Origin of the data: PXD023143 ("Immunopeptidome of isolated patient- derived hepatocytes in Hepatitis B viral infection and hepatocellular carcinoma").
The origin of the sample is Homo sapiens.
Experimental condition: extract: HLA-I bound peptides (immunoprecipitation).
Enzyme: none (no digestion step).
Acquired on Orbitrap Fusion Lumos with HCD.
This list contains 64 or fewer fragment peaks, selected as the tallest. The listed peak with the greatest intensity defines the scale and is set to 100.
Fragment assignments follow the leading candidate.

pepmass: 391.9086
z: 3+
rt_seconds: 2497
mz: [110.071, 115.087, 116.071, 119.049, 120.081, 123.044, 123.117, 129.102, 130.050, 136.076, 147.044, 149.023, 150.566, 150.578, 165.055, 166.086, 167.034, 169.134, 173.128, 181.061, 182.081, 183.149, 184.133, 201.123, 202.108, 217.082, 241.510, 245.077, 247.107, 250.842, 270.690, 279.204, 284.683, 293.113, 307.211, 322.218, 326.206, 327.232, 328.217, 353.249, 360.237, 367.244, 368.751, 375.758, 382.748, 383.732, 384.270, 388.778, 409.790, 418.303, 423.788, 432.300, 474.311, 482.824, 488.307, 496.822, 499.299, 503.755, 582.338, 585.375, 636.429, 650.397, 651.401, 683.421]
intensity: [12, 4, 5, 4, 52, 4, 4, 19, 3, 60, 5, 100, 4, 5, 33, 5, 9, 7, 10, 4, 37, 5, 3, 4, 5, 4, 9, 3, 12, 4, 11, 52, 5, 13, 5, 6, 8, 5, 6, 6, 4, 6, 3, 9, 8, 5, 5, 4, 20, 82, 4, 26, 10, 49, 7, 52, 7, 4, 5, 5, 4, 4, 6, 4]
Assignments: y_1 +Y at 182.081; b_3 +RVK at 384.270; b_4^2 +R at 270.690; b_5^2 +L at 327.232; b_6^2 +P at 375.758; b_7^2 +L at 432.300; b_8^2 +E at 496.822; y_2-18 at 293.113; b_2-17^2 at 120.081; b_3-17 at 367.244; b_5-17 at 636.429; b_7-17^2 at 423.788; b_8-17^2 at 488.307; imm(Y) at 136.076
Rank 1: RVKRLPLEY
Posterior probability: 0.99
Also possible: none found
Theoretical neutral mass: 1172.7030 Da; Error: +0.8 ppm; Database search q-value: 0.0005; Protein's organism: Homo sapiens; Precursor neutral mass: 1172.704 Da